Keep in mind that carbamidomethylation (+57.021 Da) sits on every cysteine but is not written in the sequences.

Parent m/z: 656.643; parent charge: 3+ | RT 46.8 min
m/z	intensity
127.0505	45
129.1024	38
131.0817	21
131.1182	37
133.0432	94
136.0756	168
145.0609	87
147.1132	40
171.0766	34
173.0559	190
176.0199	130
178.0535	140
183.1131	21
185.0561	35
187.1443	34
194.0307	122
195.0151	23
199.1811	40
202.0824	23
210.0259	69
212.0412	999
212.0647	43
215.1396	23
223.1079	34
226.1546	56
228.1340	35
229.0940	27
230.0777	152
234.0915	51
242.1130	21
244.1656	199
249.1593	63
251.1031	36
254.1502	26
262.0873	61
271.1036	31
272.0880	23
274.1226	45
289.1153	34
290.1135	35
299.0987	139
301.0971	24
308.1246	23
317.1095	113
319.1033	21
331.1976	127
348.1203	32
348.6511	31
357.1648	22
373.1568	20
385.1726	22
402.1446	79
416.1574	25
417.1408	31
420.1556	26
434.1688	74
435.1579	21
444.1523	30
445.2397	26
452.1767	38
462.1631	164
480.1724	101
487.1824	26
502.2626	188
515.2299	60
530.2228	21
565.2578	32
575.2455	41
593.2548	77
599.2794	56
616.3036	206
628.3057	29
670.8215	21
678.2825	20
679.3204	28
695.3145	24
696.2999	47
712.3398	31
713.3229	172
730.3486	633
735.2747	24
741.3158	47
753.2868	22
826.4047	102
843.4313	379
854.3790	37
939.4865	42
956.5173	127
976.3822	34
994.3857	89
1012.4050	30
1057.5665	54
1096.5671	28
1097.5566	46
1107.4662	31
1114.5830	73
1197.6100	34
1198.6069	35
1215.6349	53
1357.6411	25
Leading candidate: DGGSYICTGTLLNNGNSPK, 0.99
Mods: only the fixed ones
Elemental formula: C81H130N24O31S
Backbone bonds with an ion: 17 of 18
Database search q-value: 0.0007
Precursor neutral mass: 1966.907 Da
Specificity: one end was not made by the enzyme
Peak annotations:
147.1132,y1
244.1656,y2
331.1976,y3
445.2397,y4
502.2626,y5
616.3036,y6
730.3486,y7
843.4313,y8
956.5173,y9
1057.5665,y10
1114.5830,y11
1215.6349,y12
826.4047,y15^2
173.0559,b2
230.0777,b3
317.1095,b4
480.1724,b5
593.2548,b6
753.2868,b7
1012.4050,b10
129.1024,y1-H2O
226.1546,y2-H2O
599.2794,y6-NH3
712.3398,y7-H2O
713.3229,y7-NH3
357.1648,y7-NH3^2
939.4865,y9-NH3
1096.5671,y11-H2O
1097.5566,y11-NH3
1198.6069,y12-NH3
212.0647,b3-H2O
299.0987,b4-H2O
462.1631,b5-H2O
575.2455,b6-H2O
735.2747,b7-H2O
994.3857,b10-H2O
145.0609,a2
202.0824,a3
289.1153,a4
452.1767,a5
565.2578,a6
187.1443,int. TL-CO
215.1396,int. TL
223.1079,int. SY-CO
228.1340,int. LN
229.0940,int. NN
234.0915,int. CT-CO
251.1031,int. SY
262.0873,int. CT
274.1226,int. IC
290.1135,int. GSY-H2O
308.1246,int. GSY
420.1556,int. CTGT
133.0432,immonium C(cam)
136.0756,immonium Y

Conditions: Digestion of the proteins employed trypsin. Acquisition details: instrument Q Exactive, fragmentation HCD.